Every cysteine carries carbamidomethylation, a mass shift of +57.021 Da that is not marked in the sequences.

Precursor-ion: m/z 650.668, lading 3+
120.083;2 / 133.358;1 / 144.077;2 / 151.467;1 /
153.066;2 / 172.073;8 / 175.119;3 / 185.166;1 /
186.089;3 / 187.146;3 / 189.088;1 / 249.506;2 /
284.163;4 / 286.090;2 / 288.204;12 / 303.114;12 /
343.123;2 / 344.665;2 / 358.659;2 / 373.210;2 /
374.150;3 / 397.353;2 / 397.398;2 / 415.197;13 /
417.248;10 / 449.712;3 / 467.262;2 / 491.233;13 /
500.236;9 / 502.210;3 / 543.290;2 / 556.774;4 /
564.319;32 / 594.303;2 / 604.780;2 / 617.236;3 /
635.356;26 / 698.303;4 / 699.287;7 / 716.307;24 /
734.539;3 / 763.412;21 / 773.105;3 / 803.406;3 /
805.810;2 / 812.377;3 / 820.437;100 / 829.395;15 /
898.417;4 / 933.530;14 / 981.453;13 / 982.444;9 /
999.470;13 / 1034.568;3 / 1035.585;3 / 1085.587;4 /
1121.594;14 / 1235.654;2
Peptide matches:
1. NGMAQDVISTIGQAFELR	confident, 99%
Theoretical neutral mass: 1948.9677 Da | Intensity explained: 75% | Taxon: Homo sapiens
Marked peaks:
175.12: y1
288.20: y2
417.25: y3
564.32: y4
635.36: y5
763.41: y6
820.44: y7
933.53: y8
467.26: y8^2
1034.57: y9
1121.59: y10
172.07: b2
303.11: b3
374.15: b4
502.21: b5
617.24: b6
716.31: b7
829.40: b8
373.21: y6-H2O^2
803.41: y7-NH3
286.09: b3-NH3
698.30: b7-H2O
699.29: b7-NH3
898.42: b9-H2O
999.47: b10-H2O
144.08: a2
186.09: GQ internal
189.09: ST internal
120.08: imm F

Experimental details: Sample source (organism): Homo sapiens. Fragmentation: HCD.